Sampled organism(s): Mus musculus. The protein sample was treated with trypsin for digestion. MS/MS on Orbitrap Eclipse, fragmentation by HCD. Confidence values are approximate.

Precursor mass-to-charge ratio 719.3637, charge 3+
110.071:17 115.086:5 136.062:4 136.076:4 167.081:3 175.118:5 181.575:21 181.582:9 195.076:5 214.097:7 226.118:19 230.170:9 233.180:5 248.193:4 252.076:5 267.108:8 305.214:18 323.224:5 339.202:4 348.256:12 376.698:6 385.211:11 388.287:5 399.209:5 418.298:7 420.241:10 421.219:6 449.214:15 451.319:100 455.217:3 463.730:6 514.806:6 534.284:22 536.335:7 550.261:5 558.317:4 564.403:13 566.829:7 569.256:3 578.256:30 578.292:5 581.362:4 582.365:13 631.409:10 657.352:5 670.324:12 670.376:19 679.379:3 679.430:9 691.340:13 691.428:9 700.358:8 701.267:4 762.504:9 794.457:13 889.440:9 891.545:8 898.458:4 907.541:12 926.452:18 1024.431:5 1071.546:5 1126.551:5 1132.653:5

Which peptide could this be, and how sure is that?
{"(tmtpro)-DNPS(ph)PEPQLDDIK(tmtpro)": 0.99}

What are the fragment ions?
y1 451.319 | y2 564.403 | y3 679.430 | y4 794.457 | y5 907.541 | y7 1132.653 | y7^2 566.829 | b1 420.241 | b2 534.284 | b6 1024.431 | y7-NH3^2 558.317 | b4-H3PO4 700.358 | b6-H3PO4 926.452 | internal-PQL 339.202 | internal-PQLDD 569.256 | whole tag 305.214

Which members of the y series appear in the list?
y1, y2, y3, y4, y5 and y7.